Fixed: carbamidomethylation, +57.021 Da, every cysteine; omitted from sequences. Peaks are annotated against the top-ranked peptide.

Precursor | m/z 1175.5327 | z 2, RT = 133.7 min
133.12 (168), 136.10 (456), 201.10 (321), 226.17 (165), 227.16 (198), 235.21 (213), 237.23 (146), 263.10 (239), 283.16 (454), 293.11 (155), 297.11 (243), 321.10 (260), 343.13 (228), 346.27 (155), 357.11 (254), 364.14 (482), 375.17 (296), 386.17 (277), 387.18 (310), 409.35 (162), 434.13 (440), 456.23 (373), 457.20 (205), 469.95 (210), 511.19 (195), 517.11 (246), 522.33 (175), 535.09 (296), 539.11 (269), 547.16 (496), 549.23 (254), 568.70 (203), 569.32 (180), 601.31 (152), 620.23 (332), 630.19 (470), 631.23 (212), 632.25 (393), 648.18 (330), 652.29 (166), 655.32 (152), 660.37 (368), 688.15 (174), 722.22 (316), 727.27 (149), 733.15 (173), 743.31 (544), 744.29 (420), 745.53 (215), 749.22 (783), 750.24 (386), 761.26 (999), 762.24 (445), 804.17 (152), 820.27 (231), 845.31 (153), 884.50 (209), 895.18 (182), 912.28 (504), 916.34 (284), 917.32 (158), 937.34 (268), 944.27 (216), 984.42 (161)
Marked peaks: 283.16: y(2) +TY; 227.16: b(2) +IL; 387.18: b(3) +C; 547.16: b(4) +C; 660.37: b(5) +I; 761.26: b(6) +T; 727.27: y(6)-H2O; 743.31: b(6)-H2O; 136.10: imm. Y; 762.24: b(6) iso1
Candidate: ILCCITPQAPQCYAEYVTY
Match confidence: 90%
Modifications: only the fixed ones
Elemental formula: C104H156N24O32S3
Monoisotopic mass: 2349.0480 Da
Matched intensity: 24%
Cleavages seen: 6 of 18
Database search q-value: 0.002
Source protein: Ankyrin repeat domain-containing protein 11 (Ankrd11, E9Q4F7)
Protein positions: 2434-2452
Precursor neutral mass: 2349.051 Da
Specificity: one end was not made by the enzyme
Residues the ladder does not order: P7-V17, T18-Y19

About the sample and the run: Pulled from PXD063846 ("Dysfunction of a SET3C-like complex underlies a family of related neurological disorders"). The material is from Mus musculus. Recorded for this sample: material: cells; treatment: bait: wild-type EGFP-ANKRD11. Protease used: trypsin. The fragmentation method was HCD. Fragment tolerance: 0.5 m/z.